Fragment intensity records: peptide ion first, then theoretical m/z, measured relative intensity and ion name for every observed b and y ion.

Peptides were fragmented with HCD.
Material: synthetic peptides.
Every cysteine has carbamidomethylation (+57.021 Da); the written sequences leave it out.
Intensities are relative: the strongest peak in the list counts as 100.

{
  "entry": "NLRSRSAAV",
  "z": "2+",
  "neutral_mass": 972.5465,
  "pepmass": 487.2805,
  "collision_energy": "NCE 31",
  "peak_mz": [590.326,430.259,428.741,393.222,384.235,373.717,357.704,314.188,228.134,189.123,118.086],
  "y": [100,35,71,31,16,29,35,74,23,90,84],
  "ion": ["y6","y8^2+","b8^2+","b7^2+","b3","y7^2+","b6^2+","b5^2+","b2","y2","y1"]
}

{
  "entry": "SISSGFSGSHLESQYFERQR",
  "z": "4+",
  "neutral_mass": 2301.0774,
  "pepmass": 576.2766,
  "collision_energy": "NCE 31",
  "peak_mz": [1007.972,964.456,935.945,862.411,818.895,790.384,746.868,701.328,678.339,672.317,667.310,643.306,624.299,621.797,588.321,575.276,557.275,546.266,498.248,288.155,230.143,201.123,175.119],
  "y": [8,40,19,100,39,21,27,100,28,63,7,67,28,15,8,36,16,14,11,5,4,65,18],
  "ion": ["y17^2+","y16^2+","y15^2+","y14^2+","y13^2+","y12^2+","y11^2+","y18^3+","y10^2+","y17^3+","b18^3+","y16^3+","y15^3+","y9^2+","y4","y14^3+","y8^2+","y13^3+","y11^3+","b3","y3^2+","b2","y1"]
}

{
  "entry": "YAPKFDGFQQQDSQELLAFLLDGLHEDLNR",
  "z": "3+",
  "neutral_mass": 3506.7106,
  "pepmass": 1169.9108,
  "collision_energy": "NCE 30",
  "peak_mz": [1625.865,1512.781,1441.743,1425.643,1393.691,1294.675,1181.591,1163.587,1107.529,1099.558,1068.507,1054.499,1033.995,998.476,953.480,941.934,926.441,896.458,885.392,813.436,783.374,756.894,722.351,721.375,647.841,646.315,607.324,591.299,534.757,517.273,477.244,460.255,402.246,392.191,175.119],
  "y": [9,33,35,8,9,40,70,8,9,8,100,9,12,7,60,6,8,13,18,7,26,11,15,13,12,15,6,27,41,15,32,6,17,18,17],
  "ion": ["y14","y13","y12","b12","y24^2+","y11","y10","y20^2+","b19^2+","y19^2+","y9","b9","b18^2+","b17^2+","y8","b16^2+","b8","y7","b15^2+","y14^2+","y6","y13^2+","b6","y12^2+","y11^2+","y5","b5","y10^2+","y9^2+","y4","y8^2+","b4","y3","y6^2+","y1"]
}

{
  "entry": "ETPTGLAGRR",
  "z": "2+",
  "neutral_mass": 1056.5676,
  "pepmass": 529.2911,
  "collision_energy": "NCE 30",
  "peak_mz": [883.463,827.485,730.432,629.384,486.219,464.770,459.279,414.246,388.242,315.196,231.098,175.119],
  "y": [7,11,2,4,1,56,5,100,2,1,5,12],
  "ion": ["b9","y8","y7","y6","b5","y9^2+","y4","y8^2+","y3","y6^2+","b2","y1"]
}

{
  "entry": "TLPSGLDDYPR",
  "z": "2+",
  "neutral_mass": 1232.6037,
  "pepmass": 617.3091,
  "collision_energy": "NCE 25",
  "peak_mz": [1019.479,922.427,835.394,778.373,665.289,566.785,550.262,510.243,461.717,435.235,272.172,215.139],
  "y": [21,4,3,1,2,1,2,100,1,2,1,7],
  "ion": ["y9","y8","y7","y6","y5","y10^2+","y4","y9^2+","y8^2+","y3","y2","b2"]
}

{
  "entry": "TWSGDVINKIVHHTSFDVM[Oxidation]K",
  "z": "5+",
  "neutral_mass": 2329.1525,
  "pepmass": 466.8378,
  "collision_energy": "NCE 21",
  "peak_mz": [681.682,665.335,655.312,652.672,646.655,646.283,633.665,608.793,595.322,562.299,559.290,547.215,530.279,524.605,508.244,490.729,393.217,375.166,328.160,294.148,288.134,254.625,147.113],
  "y": [11,7,19,20,27,17,25,9,16,100,33,42,13,58,51,10,48,6,13,36,82,6,9],
  "ion": ["y18^3+","y11^2+","y5","y17^3+","b17^3+","b6","y16^3+","y10^2+","y15^3+","y14^3+","b15^3+","b5","b14^3+","y13^3+","y4","y8^2+","y3","b3","y5^2+","y2","b2","y4^2+","y1"]
}

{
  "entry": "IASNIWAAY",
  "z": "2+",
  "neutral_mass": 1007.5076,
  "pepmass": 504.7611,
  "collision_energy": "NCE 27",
  "peak_mz": [895.431,827.441,756.404,685.367,510.235,499.287,386.203,324.155,253.118,185.128,182.081],
  "y": [17,9,14,9,9,12,10,3,43,4,100],
  "ion": ["y8","b8","b7","b6","y4","b5","b4","y3","y2","b2","y1"]
}

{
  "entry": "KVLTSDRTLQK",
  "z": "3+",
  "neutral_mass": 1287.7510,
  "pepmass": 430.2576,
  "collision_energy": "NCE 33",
  "peak_mz": [1061.595,948.511,847.463,760.431,645.404,580.835,571.830,531.301,507.801,489.303,474.759,451.259,424.235,388.255,341.255,323.206,275.171,228.171,147.113],
  "y": [12,100,65,18,14,32,6,77,5,4,41,5,11,4,4,5,13,10,46],
  "ion": ["y9","y8","y7","y6","y5","y10^2+","b10^2+","y9^2+","b9^2+","y4","y8^2+","b8^2+","y7^2+","y3","b3","y5^2+","y2","b2","y1"]
}

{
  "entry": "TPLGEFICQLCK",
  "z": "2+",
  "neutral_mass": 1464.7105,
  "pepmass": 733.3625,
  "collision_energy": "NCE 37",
  "peak_mz": [1364.670,1267.617,1154.533,1097.512,1046.498,968.469,918.439,821.401,758.408,708.317,682.839,645.324,548.286,498.256,420.228,369.213,312.192,307.143,199.108,147.113],
  "y": [2,42,85,15,4,45,4,38,11,91,7,18,24,16,45,25,25,100,75,19],
  "ion": ["y11","y10","y9","y8","b9","y7","b8","y6","b7","y5","y11^2+","b6","y4","b5","y3","b4","b3","y2","b2","y1"]
}

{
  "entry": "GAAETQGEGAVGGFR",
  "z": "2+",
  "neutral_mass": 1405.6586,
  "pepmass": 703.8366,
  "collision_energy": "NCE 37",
  "peak_mz": [1278.607,1207.570,1078.528,977.480,849.421,792.400,744.316,663.357,615.273,606.336,558.252,535.299,489.244,436.230,430.193,379.209,329.146,322.187,200.103,175.119,129.066],
  "y": [2,9,46,39,100,19,1,58,1,9,1,20,1,33,5,6,7,3,29,13,19],
  "ion": ["y13","y12","y11","y10","y9","y8","b8","y7","b7","y6","b6","y5","y10^2+","y4","b5","y3","b4","y2","b3","y1","b2"]
}

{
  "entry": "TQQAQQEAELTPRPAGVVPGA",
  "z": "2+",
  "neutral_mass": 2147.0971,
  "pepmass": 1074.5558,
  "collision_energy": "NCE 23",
  "peak_mz": [1918.998,1904.982,1805.914,1790.940,1719.902,1649.824,1591.844,1481.734,1463.785,1334.743,1263.706,1228.580,1134.663,1127.533,1030.032,1021.579,1014.449,1001.521,960.003,952.995,920.531,903.461,885.406,860.455,853.926,825.416,823.478,814.369,685.326,667.377,557.268,429.209,358.172,343.198,244.129,230.114],
  "y": [1,21,4,8,8,3,14,4,16,24,16,19,24,21,2,58,16,2,5,39,82,9,10,1,1,1,2,16,13,4,15,16,18,16,100,15],
  "ion": ["y19","b18","b17","y18","y17","b15","y16","b13","y15","y14","y13","b11","y12","b10","b20^2+","y11","b9","b19^2+","y19^2+","b18^2+","y10","b17^2+","b8","y17^2+","b16^2+","b15^2+","y9","b7","b6","y8","b5","b4","b3","y4","y3","b2"]
}